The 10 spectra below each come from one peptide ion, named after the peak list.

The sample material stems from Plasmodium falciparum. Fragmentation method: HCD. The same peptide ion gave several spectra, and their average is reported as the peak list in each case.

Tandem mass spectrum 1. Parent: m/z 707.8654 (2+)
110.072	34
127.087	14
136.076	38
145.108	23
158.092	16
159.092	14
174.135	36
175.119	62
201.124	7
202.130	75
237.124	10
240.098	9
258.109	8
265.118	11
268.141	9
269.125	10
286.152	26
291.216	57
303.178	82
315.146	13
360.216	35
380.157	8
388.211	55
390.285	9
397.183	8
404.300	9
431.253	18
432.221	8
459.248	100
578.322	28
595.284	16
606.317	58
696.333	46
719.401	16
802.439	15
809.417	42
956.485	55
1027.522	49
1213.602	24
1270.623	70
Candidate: [iTRAQ4plex]-GWAFITYEQR [99%]
Order not fixed by the main ion series: none
Ions assigned:
136.076 immonium Y
145.108 intact tag
158.092 y1-NH3
159.092 immonium W
174.135 a1
175.119 y1
202.130 b1
237.124 int TY-CO
240.098 int EQ-H2O
258.109 int EQ
265.118 int TY
286.152 y2-NH3
303.178 y2
360.216 a2
388.211 b2
431.253 a3
432.221 y3
459.248 b3
578.322 a4
595.284 y4
606.317 b4
696.333 y5
719.401 b5
802.439 b6-H2O
809.417 y6
956.485 y7
1027.522 y8
1213.602 y9

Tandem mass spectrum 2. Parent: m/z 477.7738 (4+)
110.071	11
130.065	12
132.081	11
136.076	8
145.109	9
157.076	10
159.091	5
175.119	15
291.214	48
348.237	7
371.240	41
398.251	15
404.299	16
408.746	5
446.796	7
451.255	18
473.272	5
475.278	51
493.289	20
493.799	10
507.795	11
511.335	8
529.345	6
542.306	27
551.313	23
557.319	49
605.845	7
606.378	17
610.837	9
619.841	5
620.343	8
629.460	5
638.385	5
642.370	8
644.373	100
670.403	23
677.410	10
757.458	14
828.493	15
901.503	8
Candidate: [iTRAQ4plex]-K[iTRAQ4plex]YTYGLSHLWPVR [99%]
Order not fixed by the main ion series: K1-G5, P11-V12
Ions assigned:
110.071 immonium H
136.076 immonium Y
145.109 intact tag
159.091 immonium W
175.119 y1
371.240 y3
451.255 b5++
473.272 p-H2O++++
507.795 b6++
542.306 b7-H2O++
551.313 b7++
557.319 y4
610.837 b8-H2O++
619.841 b8++
670.403 y5
901.503 b5

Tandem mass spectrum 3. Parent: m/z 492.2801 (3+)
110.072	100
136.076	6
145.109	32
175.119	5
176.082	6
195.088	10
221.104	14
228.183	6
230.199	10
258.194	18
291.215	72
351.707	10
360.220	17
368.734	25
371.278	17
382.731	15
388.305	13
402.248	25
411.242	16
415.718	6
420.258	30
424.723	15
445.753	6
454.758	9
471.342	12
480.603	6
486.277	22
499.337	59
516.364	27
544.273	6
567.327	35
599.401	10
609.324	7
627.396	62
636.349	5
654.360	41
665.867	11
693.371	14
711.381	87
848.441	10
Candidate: [iTRAQ4plex]-LLQQHGSFEK[iTRAQ4plex] [99%]
Order not fixed by the main ion series: none
Ions assigned:
110.072 immonium H
145.109 intact tag
195.088 int HG
230.199 a1
258.194 b1
291.215 y1
371.278 b2
382.731 b5++
402.248 y2-H2O
411.242 b6++
415.718 y6-H2O++
420.258 y2
424.723 y6++
445.753 b7-H2O++
454.758 b7++
471.342 a3
486.277 p-H2O+++
499.337 b3
544.273 y8-NH3++
567.327 y3
599.401 a4
609.324 y9++
627.396 b4
636.349 y4-H2O
654.360 y4
693.371 y5-H2O
711.381 y5
848.441 y6

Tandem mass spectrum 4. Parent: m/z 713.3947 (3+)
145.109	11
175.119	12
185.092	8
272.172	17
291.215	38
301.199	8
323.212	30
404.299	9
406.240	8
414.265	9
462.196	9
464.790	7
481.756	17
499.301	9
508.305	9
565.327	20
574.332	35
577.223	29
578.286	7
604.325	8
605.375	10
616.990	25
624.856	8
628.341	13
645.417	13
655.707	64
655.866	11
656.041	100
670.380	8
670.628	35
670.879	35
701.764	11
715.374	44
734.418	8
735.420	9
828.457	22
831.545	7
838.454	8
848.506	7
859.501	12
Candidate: [iTRAQ4plex]-IK[iTRAQ4plex]DVTTSNYLSNIEPR [90%]
Order not fixed by the main ion series: I1-D3, V4-N8, N12-E14
Ions assigned:
145.109 intact tag
175.119 y1
272.172 y2
323.212 b3++
414.265 b5-H2O++
464.790 b6-H2O++
508.305 b7-H2O++
565.327 b8-H2O++
574.332 b8++
628.341 y5
645.417 b3
655.866 b9++
715.374 y6
828.457 y7

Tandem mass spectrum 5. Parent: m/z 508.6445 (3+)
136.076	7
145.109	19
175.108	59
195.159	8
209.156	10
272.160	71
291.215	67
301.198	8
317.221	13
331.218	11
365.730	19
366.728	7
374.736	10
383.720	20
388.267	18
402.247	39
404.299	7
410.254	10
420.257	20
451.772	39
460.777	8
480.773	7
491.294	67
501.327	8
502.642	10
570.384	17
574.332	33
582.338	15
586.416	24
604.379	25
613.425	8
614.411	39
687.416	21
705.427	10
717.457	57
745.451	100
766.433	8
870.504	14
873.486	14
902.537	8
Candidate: [iTRAQ4plex]-K[iTRAQ4plex]MLSATLAEK[iTRAQ4plex] [99%]
Order not fixed by the main ion series: M2-L3
Ions assigned:
145.109 intact tag
209.156 b1++
272.160 int LSA
291.215 y1
331.218 b3++
365.730 b4-H2O++
374.736 b4++
402.247 y2-H2O
410.254 b5++
420.257 y2
451.772 b6-H2O++
460.777 b6++
491.294 y3
502.642 p-H2O+++
604.379 y4
687.416 y5-H2O
705.427 y5
902.537 b6-H2O

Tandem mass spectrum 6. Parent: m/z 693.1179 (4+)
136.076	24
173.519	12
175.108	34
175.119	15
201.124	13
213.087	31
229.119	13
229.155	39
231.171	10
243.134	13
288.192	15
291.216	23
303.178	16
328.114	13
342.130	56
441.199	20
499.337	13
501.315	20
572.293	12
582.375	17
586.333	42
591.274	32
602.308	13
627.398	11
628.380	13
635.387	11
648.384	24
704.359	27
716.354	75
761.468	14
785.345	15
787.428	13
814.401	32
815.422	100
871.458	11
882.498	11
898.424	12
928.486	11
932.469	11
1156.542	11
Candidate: [iTRAQ4plex]-LGALQQLQQQSQELQEVLGETER [90%]
Order not fixed by the main ion series: L1-L4, Q6-Q15, E16-V17, G19-E22
Ions assigned:
175.119 y1
499.337 b4
591.274 y5
627.398 b5
704.359 y6
814.401 y14-H2O++
932.469 y8

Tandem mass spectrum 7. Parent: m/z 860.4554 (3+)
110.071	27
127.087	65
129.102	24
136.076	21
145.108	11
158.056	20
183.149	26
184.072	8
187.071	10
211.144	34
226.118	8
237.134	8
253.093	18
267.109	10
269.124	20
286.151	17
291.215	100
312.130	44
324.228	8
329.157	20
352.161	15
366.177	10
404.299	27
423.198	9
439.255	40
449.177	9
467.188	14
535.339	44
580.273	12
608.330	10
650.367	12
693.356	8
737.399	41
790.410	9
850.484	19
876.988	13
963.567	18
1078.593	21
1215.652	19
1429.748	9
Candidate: [iTRAQ4plex]-K[iTRAQ4plex]GS[Phospho]GEPLIDVHDLISDMIK[iTRAQ4plex] [99%]
Order not fixed by the main ion series: K1-E5, P6-I8, D9-V10
Ions assigned:
110.071 immonium H
145.108 intact tag
183.149 int PL-CO
187.071 int GE
211.144 int PL
237.134 int VH
253.093 int HD
291.215 y1
324.228 int PLI
352.161 int DVH
366.177 int HDL
404.299 y2
439.255 int PLID
467.188 int DVHD
535.339 y3
608.330 y9++
650.367 y4
737.399 y5
850.484 y6
876.988 y14++
963.567 y7
1078.593 y8
1215.652 y9
1429.748 y11

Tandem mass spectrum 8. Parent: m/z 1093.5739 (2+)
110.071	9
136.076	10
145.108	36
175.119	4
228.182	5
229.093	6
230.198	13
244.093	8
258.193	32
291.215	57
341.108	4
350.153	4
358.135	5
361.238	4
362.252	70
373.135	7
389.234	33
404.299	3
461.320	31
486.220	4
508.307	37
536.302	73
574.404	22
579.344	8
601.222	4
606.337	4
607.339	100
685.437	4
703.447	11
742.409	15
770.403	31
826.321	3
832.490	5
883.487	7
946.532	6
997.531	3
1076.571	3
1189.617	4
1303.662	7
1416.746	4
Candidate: [iTRAQ4plex]-LMFAYINNENEELVAK[iTRAQ4plex] [99%]
Order not fixed by the main ion series: N8-E9
Ions assigned:
136.076 immonium Y
145.108 intact tag
229.093 int NN
230.198 a1
244.093 int NE
258.193 b1
291.215 y1
350.153 int MFA
358.135 int NNE
361.238 a2
362.252 y2
373.135 int ENE
389.234 b2
461.320 y3
486.220 int NEEL
508.307 a3
536.302 b3
574.404 y4
579.344 a4
607.339 b4
685.437 y5-H2O
703.447 y5
742.409 a5
770.403 b5
832.490 y6
883.487 b6
946.532 y7
997.531 b7
1189.617 y9
1303.662 y10
1416.746 y11

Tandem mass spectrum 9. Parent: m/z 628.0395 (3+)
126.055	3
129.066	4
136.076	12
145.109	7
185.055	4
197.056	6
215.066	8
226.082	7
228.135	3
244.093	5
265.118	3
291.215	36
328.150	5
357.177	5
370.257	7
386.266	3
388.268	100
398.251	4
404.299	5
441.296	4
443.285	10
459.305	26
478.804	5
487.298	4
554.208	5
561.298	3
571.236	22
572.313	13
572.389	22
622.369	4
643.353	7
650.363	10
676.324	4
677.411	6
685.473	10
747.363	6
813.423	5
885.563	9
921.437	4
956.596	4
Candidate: [iTRAQ4plex]-LGTAYYIAPEVLRK[iTRAQ4plex] [90%]
Order not fixed by the main ion series: L1-A4, P9-R13
Ions assigned:
136.076 immonium Y
145.109 intact tag
291.215 y1
388.268 a3
398.251 b3-H2O
443.285 y6++
459.305 a4
478.804 y7++
487.298 b4
622.369 p-NH3+++
650.363 b5
813.423 b6
885.563 y6
956.596 y7

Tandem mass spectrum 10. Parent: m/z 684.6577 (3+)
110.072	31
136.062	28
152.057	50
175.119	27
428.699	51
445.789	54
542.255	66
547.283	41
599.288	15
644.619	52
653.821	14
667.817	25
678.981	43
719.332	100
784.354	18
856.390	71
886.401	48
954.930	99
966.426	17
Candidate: [iTRAQ4plex]-HGFHTMNNLHGDGVSER [90%]
Order not fixed by the main ion series: H1-M6, N7-L9, G11-D12, G13-E16
Ions assigned:
110.072 immonium H
175.119 y1
428.699 y8++
547.283 y5
599.288 y11++
678.981 p-NH3+++
719.332 y7
856.390 y8